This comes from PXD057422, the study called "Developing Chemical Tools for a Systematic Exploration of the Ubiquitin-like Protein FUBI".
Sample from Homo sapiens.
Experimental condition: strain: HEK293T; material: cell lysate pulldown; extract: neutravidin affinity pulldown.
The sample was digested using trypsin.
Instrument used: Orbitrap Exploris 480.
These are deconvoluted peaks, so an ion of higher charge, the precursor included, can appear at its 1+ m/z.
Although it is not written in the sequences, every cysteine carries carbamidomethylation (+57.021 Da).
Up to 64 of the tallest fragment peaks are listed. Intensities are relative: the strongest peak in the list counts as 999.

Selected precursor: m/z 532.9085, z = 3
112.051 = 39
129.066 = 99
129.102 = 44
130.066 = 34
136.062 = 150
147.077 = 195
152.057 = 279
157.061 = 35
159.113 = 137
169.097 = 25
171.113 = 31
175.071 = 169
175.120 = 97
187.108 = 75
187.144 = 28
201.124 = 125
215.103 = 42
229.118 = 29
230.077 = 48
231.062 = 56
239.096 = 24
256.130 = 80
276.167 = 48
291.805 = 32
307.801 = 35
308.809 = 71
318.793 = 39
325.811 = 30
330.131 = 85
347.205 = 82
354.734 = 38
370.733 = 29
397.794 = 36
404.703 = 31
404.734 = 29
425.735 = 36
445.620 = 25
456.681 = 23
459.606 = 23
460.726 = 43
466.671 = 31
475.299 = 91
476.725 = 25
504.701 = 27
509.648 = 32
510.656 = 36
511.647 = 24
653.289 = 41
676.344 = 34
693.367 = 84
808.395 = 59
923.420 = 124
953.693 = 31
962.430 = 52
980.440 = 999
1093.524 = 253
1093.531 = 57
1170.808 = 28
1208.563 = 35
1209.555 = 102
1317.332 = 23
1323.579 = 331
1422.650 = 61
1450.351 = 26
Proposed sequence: unidentified